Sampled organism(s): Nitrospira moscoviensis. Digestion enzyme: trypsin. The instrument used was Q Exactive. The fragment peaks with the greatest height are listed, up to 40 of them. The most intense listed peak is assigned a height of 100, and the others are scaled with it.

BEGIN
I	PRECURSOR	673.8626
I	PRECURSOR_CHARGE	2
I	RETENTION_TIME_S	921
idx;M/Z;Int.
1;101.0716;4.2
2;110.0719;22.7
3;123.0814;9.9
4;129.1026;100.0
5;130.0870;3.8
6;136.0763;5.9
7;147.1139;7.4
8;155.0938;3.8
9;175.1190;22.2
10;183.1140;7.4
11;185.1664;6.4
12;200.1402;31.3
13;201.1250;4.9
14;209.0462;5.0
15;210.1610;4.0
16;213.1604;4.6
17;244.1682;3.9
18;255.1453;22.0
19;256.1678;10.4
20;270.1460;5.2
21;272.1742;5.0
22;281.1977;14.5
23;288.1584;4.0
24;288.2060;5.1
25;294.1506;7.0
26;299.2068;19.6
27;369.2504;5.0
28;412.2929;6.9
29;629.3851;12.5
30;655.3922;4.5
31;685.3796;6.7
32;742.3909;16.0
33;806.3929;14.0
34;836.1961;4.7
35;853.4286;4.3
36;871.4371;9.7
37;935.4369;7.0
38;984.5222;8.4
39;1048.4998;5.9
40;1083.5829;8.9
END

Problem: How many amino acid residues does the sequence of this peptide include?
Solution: 13 residues long.

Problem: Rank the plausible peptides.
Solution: {"AKVLEGPGMGLM[+15.9949]K": "fairly confident", "AKVLEGPGM[+15.9949]GLMK": "doubtful"}
Localization is not certain.

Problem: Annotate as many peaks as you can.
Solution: 129.1026 (y(1)-H2O) | 130.0870 (y(1)-NH3) | 147.1139 (y(1)) | 183.1140 (b(2)-NH3) | 200.1402 (b(2)) | 281.1977 (b(3)-H2O) | 294.1506 (y(2)) | 299.2068 (b(3)) | 412.2929 (b(4)) | 742.3909 (y(8)-CH4SO) | 806.3929 (y(8)) | 871.4371 (y(9)-CH4SO) | 935.4369 (y(9)) | 984.5222 (y(10)-CH4SO)